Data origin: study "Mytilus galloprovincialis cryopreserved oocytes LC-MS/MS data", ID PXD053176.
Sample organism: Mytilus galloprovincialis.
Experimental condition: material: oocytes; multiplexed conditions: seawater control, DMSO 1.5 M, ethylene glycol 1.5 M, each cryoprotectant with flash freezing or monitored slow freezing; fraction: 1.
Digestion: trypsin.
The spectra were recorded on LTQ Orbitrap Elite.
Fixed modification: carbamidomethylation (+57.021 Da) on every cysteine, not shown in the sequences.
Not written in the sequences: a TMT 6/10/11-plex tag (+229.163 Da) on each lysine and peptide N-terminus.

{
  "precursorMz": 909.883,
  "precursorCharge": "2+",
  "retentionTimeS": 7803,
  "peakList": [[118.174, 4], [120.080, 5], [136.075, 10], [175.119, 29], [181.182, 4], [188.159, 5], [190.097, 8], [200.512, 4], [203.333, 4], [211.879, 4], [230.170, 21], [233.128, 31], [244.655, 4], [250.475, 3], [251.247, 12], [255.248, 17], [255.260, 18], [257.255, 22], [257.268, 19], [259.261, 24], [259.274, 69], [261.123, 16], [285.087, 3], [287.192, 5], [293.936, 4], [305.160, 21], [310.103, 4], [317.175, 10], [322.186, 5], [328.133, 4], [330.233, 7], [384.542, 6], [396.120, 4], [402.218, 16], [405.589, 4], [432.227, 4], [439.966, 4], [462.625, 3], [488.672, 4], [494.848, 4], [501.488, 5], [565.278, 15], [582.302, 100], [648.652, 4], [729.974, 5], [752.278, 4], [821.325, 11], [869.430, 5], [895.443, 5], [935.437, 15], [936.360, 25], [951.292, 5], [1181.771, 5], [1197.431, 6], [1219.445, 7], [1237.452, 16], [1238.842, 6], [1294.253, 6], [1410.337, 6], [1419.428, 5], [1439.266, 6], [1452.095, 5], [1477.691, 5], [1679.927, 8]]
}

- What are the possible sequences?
  GDSCGDDWDPYFR, probability 99%

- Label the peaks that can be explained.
  582.302 = y4 | 175.119 = y1 | 936.360 = b7 | 305.160 = y2-NH3 | 230.170 = whole tag | 402.218 = b2 | 1237.452 = b9 | 565.278 = y4-NH3 | 821.325 = b6 | 136.075 = Imm-Y | 1219.445 = b9-H2O | 322.186 = y2 | 120.080 = Imm-F | 287.192 = b1

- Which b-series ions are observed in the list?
  b1, b2, b6, b7 and b9.

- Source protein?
  Carboxylic ester hydrolase (MGAL_10B030535, A0A8B6D2D7), residues 450 to 462.

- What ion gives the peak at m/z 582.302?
  m/z 582.302 corresponds to y4, i.e. the last 4 residues (PYFR), charge 1+.

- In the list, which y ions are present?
  y1, y2 and y4.